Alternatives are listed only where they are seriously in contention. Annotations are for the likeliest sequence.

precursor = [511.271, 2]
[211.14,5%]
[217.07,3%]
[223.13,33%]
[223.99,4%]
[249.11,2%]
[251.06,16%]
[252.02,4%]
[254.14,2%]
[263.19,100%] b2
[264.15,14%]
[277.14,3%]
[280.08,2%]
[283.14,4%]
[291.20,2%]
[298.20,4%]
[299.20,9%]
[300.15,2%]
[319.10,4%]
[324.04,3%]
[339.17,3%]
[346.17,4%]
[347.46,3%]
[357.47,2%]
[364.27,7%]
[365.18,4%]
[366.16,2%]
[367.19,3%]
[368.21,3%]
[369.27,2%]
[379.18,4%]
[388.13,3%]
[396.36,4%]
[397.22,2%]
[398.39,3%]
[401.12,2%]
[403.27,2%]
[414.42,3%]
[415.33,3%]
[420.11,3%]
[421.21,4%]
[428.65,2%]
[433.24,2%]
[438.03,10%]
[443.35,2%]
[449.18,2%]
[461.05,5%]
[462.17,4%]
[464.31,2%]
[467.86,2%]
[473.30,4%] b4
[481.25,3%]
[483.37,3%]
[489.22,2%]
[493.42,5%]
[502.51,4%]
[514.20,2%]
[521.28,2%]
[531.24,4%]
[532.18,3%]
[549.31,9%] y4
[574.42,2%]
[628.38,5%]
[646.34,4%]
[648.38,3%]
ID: MMIPRM[+15.9949]VK, 0.50
Measured neutral mass: 1020.527 Da

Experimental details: The sample was obtained from Arabidopsis thaliana. Conditions of this sample: genotype: DCS5 overexpression (YFP tag); treatment: immunoprecipitation bait DCS5 (YFP tag). The sample was digested using trypsin. Mass spectrometer Orbitrap Fusion, fragmentation HCD. Fragment masses are of low resolution, good to about 0.5 m/z.